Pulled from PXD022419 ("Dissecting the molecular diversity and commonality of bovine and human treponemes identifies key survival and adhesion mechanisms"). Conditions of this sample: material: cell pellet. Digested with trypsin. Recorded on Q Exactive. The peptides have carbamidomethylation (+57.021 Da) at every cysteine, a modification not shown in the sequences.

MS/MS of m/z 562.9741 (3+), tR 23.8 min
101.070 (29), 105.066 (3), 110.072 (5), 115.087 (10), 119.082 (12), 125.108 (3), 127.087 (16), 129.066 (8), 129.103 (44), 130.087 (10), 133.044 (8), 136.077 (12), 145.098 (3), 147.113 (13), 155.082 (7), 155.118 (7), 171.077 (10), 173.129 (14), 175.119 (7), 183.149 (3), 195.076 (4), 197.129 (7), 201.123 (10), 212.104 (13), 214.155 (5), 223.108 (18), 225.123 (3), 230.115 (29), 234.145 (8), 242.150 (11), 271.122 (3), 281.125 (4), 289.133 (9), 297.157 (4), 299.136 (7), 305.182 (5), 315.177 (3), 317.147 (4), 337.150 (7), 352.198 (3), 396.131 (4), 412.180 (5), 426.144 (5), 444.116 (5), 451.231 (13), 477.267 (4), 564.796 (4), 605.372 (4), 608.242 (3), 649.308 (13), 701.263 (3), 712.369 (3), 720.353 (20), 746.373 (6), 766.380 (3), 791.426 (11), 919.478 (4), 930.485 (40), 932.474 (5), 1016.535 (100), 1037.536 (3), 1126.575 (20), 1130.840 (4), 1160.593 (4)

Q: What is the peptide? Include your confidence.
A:
  LSTQIQPQADKTAASK, confident

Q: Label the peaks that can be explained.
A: [(101.07, "immonium Q"), (129.10, "y1-H2O"), (130.09, "y1-NH3"), (147.11, "y1"), (173.13, "a2"), (201.12, "b2"), (212.10, "internal-AAS-H2O"), (230.12, "internal-AAS"), (234.15, "y2"), (297.16, "internal-PQA"), (299.14, "internal-STQ-H2O"), (305.18, "y3"), (317.15, "internal-STQ"), (412.18, "internal-PQAD"), (477.27, "y5"), (791.43, "y8"), (919.48, "y9"), (1016.54, "y10"), (1126.58, "y11-H2O")]

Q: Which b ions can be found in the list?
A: b2.